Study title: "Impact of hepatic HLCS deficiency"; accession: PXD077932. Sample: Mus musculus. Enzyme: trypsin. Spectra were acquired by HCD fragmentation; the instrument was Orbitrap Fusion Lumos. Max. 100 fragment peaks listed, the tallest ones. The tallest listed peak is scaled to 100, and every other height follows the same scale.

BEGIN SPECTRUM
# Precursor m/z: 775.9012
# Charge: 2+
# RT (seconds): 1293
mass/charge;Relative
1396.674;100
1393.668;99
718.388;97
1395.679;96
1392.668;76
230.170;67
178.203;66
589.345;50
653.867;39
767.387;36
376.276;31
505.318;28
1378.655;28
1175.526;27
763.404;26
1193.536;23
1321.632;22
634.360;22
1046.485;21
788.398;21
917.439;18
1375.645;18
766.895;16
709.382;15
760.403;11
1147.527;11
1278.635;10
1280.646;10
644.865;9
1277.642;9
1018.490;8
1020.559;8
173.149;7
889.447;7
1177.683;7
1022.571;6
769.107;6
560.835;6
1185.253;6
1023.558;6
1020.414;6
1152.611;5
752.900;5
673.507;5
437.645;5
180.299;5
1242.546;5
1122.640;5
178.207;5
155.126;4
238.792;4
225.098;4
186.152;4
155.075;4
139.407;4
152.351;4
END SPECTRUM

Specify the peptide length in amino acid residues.
Its length is 9 residues.

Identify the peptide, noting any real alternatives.
#1 DEEGK(+229.16)EEEK(+229.16) [99%]

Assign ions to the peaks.
intact tag (230.170), y1 (376.276), y2 (505.318), y5^2 (560.835), y6^2 (589.345), y3 (634.360), y7-H2O^2 (644.865), y7^2 (653.867), y8-H2O^2 (709.382), y8^2 (718.388), a5 (760.403), y4 (763.404), precursor-H2O^2 (766.895), precursor-NH3^2 (767.387), b5 (788.398), a6 (889.447), b6 (917.439), a7 (1018.490), b7 (1046.485), a8 (1147.527), b8 (1175.526), y6 (1177.683)

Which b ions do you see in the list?
b5, b6, b7 and b8.

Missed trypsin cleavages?
Missed cleavage count: 1; located after K5.

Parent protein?
Calnexin (Canx, P35564), residues 527 to 535.

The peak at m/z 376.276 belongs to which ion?
m/z: 376.276 | Ion: y1 | Description: the last residue (K), charge 1+